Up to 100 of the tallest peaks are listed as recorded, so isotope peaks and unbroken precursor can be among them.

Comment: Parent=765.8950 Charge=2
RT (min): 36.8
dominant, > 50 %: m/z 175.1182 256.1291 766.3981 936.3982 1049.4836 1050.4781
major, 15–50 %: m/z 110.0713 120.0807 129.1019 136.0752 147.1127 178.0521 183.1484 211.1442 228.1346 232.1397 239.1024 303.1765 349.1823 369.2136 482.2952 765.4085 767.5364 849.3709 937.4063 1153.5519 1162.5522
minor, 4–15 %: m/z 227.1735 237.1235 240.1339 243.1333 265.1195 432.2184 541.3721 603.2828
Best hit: (cam)-TPLIISGQAEDSSR (prob. 65%)
Neutral mass: 1529.775 Da
Ion assignments: 175.1182 y1, 349.1823 y3, 849.3709 y8, 936.3982 y9, 1049.4836 y10, 1162.5522 y11, 256.1291 b2, 369.2136 b3, 482.2952 b4, 228.1346 a2, 183.1484 internal-PL-28, 211.1442 internal-PL, 227.1735 internal-LI, 937.4063 y9+i, 1050.4781 y10+i

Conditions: Digest: trypsin. Note that the data were acquired on Q Exactive with HCD fragmentation.